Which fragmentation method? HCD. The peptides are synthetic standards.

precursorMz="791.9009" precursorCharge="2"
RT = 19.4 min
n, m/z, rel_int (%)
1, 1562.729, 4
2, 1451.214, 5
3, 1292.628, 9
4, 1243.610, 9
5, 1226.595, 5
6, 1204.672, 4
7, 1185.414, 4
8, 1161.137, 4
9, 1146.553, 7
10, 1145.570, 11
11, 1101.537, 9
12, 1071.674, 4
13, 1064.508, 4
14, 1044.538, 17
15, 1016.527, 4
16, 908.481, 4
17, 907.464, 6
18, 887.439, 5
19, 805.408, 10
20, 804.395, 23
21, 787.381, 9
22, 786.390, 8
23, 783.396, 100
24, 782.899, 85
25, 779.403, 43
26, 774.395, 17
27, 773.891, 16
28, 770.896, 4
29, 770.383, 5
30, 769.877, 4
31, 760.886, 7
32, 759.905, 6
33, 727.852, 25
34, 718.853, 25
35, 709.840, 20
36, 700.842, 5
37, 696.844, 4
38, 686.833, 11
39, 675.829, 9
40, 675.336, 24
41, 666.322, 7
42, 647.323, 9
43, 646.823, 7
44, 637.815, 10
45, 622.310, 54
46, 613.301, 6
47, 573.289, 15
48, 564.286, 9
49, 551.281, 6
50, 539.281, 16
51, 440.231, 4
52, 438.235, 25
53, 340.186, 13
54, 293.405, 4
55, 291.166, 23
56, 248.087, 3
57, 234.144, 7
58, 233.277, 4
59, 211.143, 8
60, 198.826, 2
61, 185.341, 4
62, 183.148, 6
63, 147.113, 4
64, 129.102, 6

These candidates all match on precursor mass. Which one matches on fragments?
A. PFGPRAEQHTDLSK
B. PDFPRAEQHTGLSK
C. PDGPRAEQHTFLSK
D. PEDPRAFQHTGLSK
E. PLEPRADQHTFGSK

Candidate E: PLEPRADQHTFGSK. Tally of matched b and y ions: 4 for A, 5 for B, 4 for C, 5 for D and 20 for E.

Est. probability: 99%
Fragment assignments: y1-H2O at 129.102, y1 at 147.113, a2 at 183.148, b2 at 211.143, y2 at 234.144, y3 at 291.166, b3 at 340.186, y4 at 438.235, y5 at 539.281, b10-H2O^2 at 564.286, b10^2 at 573.289, y11-H2O^2 at 613.301, y11^2 at 622.310, b11-H2O^2 at 637.815, b11^2 at 646.823, b11^2 13C at 647.323, b12-H2O^2 at 666.322, b12^2 at 675.336, y12^2 at 686.833, b13-H2O^2 at 709.840, b13^2 at 718.853, b7 at 779.403, precursor-H2O^2 at 782.899, precursor-NH3^2 at 783.396, y7-H2O at 786.390, y7-NH3 at 787.381, y7 at 804.395, b8 at 907.464, b10 at 1145.570, y10 at 1146.553, y11-NH3 at 1226.595, y11 at 1243.610, b11 at 1292.628